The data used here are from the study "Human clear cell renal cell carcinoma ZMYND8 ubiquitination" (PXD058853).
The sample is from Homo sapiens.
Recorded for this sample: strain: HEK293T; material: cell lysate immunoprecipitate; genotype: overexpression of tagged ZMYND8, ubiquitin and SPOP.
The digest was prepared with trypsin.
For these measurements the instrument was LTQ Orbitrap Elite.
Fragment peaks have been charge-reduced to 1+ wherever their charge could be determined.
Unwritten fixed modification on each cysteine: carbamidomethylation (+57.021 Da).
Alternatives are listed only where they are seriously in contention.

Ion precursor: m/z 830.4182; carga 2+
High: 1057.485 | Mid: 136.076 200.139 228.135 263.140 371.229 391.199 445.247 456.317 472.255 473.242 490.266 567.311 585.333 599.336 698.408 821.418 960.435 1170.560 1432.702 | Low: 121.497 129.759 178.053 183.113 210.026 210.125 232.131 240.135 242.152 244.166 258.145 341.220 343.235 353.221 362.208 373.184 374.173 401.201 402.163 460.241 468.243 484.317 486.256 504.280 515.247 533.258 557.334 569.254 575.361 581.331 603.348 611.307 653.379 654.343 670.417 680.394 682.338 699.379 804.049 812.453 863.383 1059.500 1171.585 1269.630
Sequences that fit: {"QVYVLPPPEEEMTK": 0.90}
Molecular formula: C75H118N16O24S
Error: -0.4 ppm
Intensity explained: 62%
Bond coverage: 6 of 13
Specificity: one end was not made by the enzyme
Stretches of unproven order: Q1-V2, P8-K14
Fragment matches: 136.076: Y immonium; 200.139: a2; 210.125: b2-H2O; 228.135: b2; 263.140: int(VY); 362.208: int(VYV); 373.184: b3-H2O; 374.173: b3-NH3; 391.199: b3; 472.255: b4-H2O; 473.242: b4-NH3; 490.266: b4; 585.333: b5-H2O; 603.348: b5; 821.418: prec-H2O²⁺; 863.383: y7; 960.435: y8; 1057.485: y9; 1170.560: y10; 1269.630: y11; 1432.702: y12